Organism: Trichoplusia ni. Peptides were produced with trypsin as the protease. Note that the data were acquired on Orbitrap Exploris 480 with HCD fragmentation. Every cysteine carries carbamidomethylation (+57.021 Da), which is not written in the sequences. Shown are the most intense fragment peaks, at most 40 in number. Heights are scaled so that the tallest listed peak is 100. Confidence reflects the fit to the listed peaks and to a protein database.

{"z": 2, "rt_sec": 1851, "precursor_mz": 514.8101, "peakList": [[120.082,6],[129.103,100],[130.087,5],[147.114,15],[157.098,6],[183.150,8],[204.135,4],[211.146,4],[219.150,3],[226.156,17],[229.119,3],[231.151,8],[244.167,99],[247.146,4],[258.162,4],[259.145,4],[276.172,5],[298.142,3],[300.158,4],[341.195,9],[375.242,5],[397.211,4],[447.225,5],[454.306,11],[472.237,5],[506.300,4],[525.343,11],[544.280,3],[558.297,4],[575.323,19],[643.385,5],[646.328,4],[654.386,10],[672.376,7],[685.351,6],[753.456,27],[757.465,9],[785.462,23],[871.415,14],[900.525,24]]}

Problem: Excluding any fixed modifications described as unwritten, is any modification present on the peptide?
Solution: No, none.

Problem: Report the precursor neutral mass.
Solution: Applying (m/z − 1.00728) × 2 yields 1027.606 Da.

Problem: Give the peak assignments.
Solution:
129.103 y1-H2O
244.167 y2
753.456 y7
900.525 y8
785.462 b7
575.323 b5
226.156 y2-H2O
147.114 y1
454.306 y4
525.343 y5
654.386 y6
757.465 a7
183.150 internal PI-CO
672.376 b6
120.082 Imm-F
447.225 internal FVEA
375.242 b3
276.172 b2
130.087 y1-NH3
558.297 b5-NH3
211.146 internal PI
300.158 internal VEA
247.146 internal FV
259.145 b2-NH3
506.300 p-NH3++
397.211 internal VEAP
258.162 b2-H2O
298.142 internal EAP
229.119 internal VE
219.150 internal FV-CO

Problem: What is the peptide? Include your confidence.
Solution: KFVEAPIPK (99%)

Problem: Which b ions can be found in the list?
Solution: b2, b3, b5, b6 and b7.

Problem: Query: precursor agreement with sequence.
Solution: The computed m/z is 514.8106; the error is therefore -0.9 ppm.

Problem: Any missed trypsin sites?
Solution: The sequence shows 1: after K1.

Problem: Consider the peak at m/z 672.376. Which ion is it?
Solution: The ion at m/z 672.376 is b6, corresponding to the first 6 residues (KFVEAP), charge 1+.